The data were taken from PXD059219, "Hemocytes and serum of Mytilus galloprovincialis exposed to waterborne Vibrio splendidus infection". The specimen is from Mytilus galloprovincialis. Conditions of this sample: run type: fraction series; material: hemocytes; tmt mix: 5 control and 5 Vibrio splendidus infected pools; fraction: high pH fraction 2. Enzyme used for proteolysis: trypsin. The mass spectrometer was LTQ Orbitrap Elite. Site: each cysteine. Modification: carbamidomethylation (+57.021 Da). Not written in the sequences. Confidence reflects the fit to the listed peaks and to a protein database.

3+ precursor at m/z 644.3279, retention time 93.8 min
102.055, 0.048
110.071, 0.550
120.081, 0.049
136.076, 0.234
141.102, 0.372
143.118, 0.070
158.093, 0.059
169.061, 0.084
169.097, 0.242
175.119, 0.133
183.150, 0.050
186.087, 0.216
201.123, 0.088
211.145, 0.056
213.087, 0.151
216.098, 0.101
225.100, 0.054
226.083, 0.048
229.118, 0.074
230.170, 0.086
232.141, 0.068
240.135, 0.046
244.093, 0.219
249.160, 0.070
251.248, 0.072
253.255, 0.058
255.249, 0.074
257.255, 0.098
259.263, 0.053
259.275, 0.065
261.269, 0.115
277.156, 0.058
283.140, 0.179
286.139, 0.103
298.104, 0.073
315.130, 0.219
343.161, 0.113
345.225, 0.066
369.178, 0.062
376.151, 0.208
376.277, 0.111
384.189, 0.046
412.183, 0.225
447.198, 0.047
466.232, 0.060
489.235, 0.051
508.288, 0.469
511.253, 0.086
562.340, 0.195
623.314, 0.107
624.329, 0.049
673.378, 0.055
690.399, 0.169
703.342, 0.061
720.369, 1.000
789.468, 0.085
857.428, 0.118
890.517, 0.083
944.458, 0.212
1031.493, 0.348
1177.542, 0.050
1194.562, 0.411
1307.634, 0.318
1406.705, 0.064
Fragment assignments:
- 720.369: y6
- 110.071: immonium H
- 508.288: y4
- 1194.562: y10
- 141.102: internal PA-CO
- 1031.493: y9
- 1307.634: y11
- 169.097: internal PA
- 136.076: immonium Y
- 412.183: internal PANE
- 315.130: internal ANE
- 244.093: internal NE
- 186.087: internal AN
- 944.458: y8
- 376.151: internal PDY
- 283.140: internal PAN
- 213.087: internal PD
- 175.119: y1
- 857.428: y7
- 343.161: internal NEV
- 623.314: y5
- 216.098: internal NE-CO
- 201.123: internal EV-CO
- 511.253: internal PANEV
- 229.118: internal EV
- 249.160: internal LY-CO
- 232.141: y2
- 345.225: y3
- 1406.705: y12
- 703.342: y6-NH3
- 158.093: y1-NH3
- 277.156: internal LY
- 211.145: b2
- 225.100: internal SH
- 489.235: internal PDYI
- 183.150: a2
- 624.329: b6
- 226.083: internal NE-H2O
- 102.055: immonium E
Peptide call: IPANEVLYSSHPDYIGR
Probability: 0.99
Mods: none | Formula: C87H131N23O27 | Matched intensity: 78% | Backbone bonds with an ion: 13 of 16 | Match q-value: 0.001 | Order taken from the database: I1-P2, A3-E5